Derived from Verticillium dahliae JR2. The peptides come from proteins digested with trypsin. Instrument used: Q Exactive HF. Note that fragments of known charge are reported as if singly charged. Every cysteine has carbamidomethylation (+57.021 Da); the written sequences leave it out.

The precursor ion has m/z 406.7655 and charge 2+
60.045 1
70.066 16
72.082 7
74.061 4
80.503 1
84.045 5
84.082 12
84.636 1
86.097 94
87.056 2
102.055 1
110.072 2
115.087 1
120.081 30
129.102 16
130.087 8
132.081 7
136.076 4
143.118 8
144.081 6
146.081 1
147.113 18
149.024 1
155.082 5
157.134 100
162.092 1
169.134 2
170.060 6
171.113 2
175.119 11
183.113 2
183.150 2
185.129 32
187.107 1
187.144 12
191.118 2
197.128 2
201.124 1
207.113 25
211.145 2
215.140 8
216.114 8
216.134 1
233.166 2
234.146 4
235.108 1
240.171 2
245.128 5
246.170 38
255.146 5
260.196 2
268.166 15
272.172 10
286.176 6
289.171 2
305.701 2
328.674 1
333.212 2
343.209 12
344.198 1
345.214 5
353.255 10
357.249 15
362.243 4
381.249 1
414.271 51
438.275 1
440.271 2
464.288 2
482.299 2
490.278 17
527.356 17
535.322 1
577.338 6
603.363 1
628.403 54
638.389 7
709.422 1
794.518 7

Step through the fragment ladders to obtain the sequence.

The neutral mass calculated from the precursor m/z 406.7655 and charge 2+ is 811.516 Da.

y ladder, read from the C-terminal end, beginning with water plus a proton (19.018):
y1 147.113: +128.095 = K
y2 260.196: +113.083 = L/I
y3 357.249: +97.053 = P
y4 414.271: +57.022 = G
y5 527.356: +113.085 = L/I
y6 628.403: +101.047 = T
Beyond the last y ion, up to the whole peptide (MH+): 184.12 = maybe A + L/I; order not shown

Here is the b series, read from the N-terminus and starting from a proton (1.007):
b2 185.129: +184.122 = maybe A + L/I; order not shown
b3 286.176: +101.047 = T

Together the steps give [184.122 Da]TLGPLK, with each open stretch written as its mass. Read L as L or I.

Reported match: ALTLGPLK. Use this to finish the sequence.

184.122: AL, 184.121 by calculation
The whole peptide comes to 811.517 Da, against 811.516 measured.

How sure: 99%
Annotated peaks:
70.066 → imm. P
74.061 → imm. T
84.082 → imm. K-NH3
86.097 → imm. L/I
129.102 → y1-H2O
130.087 → y1-NH3
143.118 → int. LG-CO
147.113 → y1
155.082 → int. GP
157.134 → a2
171.113 → int. LG
183.150 → int. PL-CO
185.129 → b2
187.144 → int. LT-CO
197.128 → int. LT-H2O
211.145 → int. PL
215.140 → int. LT
260.196 → y2
268.166 → b3-H2O
286.176 → b3
305.701 → y6-H2O++
357.249 → y3
362.243 → y7-H2O++
381.249 → b4-H2O
414.271 → y4
438.275 → b5-H2O
527.356 → y5
535.322 → b6-H2O
628.403 → y6